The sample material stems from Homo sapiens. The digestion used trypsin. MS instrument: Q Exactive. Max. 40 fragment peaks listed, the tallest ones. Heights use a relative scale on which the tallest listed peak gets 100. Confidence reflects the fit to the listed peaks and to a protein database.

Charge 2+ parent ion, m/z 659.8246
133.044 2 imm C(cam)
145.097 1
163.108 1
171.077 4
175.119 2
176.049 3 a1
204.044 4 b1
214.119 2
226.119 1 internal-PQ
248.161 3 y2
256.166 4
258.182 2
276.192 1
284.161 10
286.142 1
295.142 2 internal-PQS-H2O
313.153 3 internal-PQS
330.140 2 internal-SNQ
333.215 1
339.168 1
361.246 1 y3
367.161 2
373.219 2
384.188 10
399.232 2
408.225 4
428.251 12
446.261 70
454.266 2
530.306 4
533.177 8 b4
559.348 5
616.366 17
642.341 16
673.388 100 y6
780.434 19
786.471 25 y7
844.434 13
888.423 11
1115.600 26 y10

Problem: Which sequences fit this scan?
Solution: (+43.01)-C(+57.02)SNQLPQSITK
Reliability: probable
Other candidates: n/a

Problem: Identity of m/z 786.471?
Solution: The peak at m/z 786.471 is assigned to y7, which represents the last 7 residues (LPQSITK), charge 1+.

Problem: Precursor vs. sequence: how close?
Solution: theoretical_mz=659.8246; error=0.0 ppm.

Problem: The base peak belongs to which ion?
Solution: m/z 673.388, ion y6, the last 6 residues (PQSITK), charge 1+.

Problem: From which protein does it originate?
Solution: Fibrillin-1 (FBN1, P35555), residues 345 to 355.